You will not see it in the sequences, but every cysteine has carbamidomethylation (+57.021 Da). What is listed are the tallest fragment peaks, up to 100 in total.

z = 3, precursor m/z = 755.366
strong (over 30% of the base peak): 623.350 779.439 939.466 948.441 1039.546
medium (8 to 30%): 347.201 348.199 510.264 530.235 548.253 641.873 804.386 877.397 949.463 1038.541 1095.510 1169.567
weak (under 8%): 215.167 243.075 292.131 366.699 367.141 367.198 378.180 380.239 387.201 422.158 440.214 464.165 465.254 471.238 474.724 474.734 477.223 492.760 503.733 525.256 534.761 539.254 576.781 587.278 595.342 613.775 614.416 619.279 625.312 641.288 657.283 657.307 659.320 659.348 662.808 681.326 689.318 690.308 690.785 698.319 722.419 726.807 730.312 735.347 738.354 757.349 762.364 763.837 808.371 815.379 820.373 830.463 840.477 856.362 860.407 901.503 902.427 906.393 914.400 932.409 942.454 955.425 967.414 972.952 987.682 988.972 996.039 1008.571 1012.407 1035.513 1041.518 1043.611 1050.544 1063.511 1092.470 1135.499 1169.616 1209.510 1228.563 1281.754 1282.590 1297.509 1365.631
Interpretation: QYKPSASN(+0.98)AFMVCGVLYATR (85%); else Q(+0.98)YKPSASNAFMVCGVLYATR (10%)
Localization is not certain.
Chemical formula: C100H154N26O30S2; Monoisotopic mass: 2263.0766 Da; Bonds covered: 12 of 19; Protein match: Olfactomedin-4 (OLFM4, Q6UX06); Species: Homo sapiens; Observed mass: 2263.076 Da; Stretches of unproven order: Q1-Y2, K3-S7, A18-R20
Peak annotations, taking the likeliest candidate:
292.13 → b2
347.20 → y3
378.18 → int FMV
474.72 → b9(2+)
510.26 → y4
539.25 → b10-18(2+)
548.25 → b10(2+)
576.78 → y10-17(2+)
587.28 → b5-17
613.78 → b11(2+)
623.35 → y5
722.42 → y6
762.36 → b7
779.44 → y7
877.40 → b8
939.47 → y8
948.44 → b9
1038.54 → y9
1095.51 → b10
1169.57 → y10
1209.51 → b11-17

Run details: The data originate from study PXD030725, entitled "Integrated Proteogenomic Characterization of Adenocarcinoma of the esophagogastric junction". The biological source of the sample is Homo sapiens. Sample details: material: esophagogastric junction tissue. The proteins had been digested by trypsin. For these measurements the instrument was autoflex.